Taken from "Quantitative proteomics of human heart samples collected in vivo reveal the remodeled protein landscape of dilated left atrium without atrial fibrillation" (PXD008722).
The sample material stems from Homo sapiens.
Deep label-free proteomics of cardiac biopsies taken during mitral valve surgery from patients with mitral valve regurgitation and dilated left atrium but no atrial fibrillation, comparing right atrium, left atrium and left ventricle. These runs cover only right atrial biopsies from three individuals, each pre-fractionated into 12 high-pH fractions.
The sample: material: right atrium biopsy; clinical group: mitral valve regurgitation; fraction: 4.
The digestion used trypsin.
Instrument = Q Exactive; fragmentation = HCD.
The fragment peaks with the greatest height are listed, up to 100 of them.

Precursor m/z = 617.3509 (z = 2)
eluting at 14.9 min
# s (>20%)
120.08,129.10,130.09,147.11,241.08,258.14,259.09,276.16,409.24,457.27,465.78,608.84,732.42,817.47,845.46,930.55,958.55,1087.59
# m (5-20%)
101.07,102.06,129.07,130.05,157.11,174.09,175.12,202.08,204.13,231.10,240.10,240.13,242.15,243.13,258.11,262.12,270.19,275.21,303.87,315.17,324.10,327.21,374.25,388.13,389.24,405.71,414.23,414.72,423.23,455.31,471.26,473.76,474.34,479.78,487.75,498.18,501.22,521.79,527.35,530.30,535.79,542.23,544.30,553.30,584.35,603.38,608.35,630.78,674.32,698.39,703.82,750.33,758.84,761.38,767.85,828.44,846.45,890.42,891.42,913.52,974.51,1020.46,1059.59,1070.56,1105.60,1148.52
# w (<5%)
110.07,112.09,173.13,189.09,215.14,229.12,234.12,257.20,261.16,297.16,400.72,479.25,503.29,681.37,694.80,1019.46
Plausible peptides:
1) RIGKENFIEK [firm]
Monoisotopic mass: 1232.6877 Da
Precursor mass error: -0.4 ppm
Matched intensity: 56%
Bonds covered: 8 of 9
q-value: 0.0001
Protein: General vesicular transport factor p115 (USO1, O60763)
Species: Homo sapiens
Order not shown by the fragments: R1-I2
Annotation:
y1: 147.11
y2: 276.16
y3: 389.24
b2: 270.19
b3: 327.21
b4: 455.31
b5: 584.35
b6: 698.39
b7: 845.46
b7^2: 423.23
b8: 958.55
b8^2: 479.78
b9: 1087.59
b9^2: 544.30
y1-H2O: 129.10
y1-NH3: 130.09
y2-H2O: 258.14
y6-H2O: 761.38
b6-NH3: 681.37
b7-NH3: 828.44
b7-H2O^2: 414.23
b7-NH3^2: 414.72
b8-NH3^2: 471.26
b9-NH3: 1070.56
b9-NH3^2: 535.79
a7: 817.47
a8: 930.55
a9: 1059.59
parent-H2O^2: 608.35
parent-NH3^2: 608.84
internal IE-CO: 215.14
internal NF-CO: 234.12
internal IE: 243.13
internal FI: 261.16
internal NF: 262.12
imm E: 102.06
imm R-NH3: 112.09
imm F: 120.08
Further peaks fit a co-eluting peptide: NSLQEQQEEEEEARK, charge 3, m/z 616.29; its peaks: b2 202.08, b3 315.17, y3 374.25, y4 503.29, y7 890.42, y8 1019.46